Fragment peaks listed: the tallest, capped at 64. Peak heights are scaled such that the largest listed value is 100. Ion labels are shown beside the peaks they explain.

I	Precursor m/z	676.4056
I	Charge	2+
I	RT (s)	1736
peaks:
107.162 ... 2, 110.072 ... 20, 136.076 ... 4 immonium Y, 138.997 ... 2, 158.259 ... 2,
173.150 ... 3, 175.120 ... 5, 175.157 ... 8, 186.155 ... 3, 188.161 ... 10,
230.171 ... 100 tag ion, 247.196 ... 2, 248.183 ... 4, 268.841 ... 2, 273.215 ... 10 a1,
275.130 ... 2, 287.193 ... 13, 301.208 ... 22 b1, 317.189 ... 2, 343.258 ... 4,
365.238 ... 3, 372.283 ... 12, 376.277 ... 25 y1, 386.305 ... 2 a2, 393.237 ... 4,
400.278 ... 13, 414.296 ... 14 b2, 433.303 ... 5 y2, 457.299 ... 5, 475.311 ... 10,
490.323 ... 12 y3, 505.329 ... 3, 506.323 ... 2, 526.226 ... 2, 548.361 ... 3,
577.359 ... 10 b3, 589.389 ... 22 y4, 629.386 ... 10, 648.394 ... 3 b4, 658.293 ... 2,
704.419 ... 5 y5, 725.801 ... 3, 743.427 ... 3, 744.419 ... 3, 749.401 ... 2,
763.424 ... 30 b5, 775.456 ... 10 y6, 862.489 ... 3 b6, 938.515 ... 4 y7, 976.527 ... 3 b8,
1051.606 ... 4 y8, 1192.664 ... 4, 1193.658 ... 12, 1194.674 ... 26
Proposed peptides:
* [+229.1629]-ALYADVGGK[+229.1629] | 99%
Modified residues: a TMT 6/10/11-plex tag on the N-terminus and a TMT 6/10/11-plex tag on K9 | Calculated monoisotopic mass: 1350.7913 Da | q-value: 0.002 | From protein: Translocon-associated protein subunit delta (SSR4, P51571) | Observed mass: 1350.797 Da | Specificity: one end was not made by the enzyme | Order taken from the database: none

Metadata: The sample originates from Homo sapiens. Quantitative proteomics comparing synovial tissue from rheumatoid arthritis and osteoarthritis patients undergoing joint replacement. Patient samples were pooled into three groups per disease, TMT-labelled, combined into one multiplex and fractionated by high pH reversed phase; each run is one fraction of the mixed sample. Recorded for this sample: run type: fraction series; material: synovial tissue; mixed groups: rheumatoid arthritis pools and osteoarthritis pools; extract: high pH reversed-phase peptide fraction. Proteolysis: trypsin. Fragmentation was carried out by HCD, with Q Exactive as the instrument.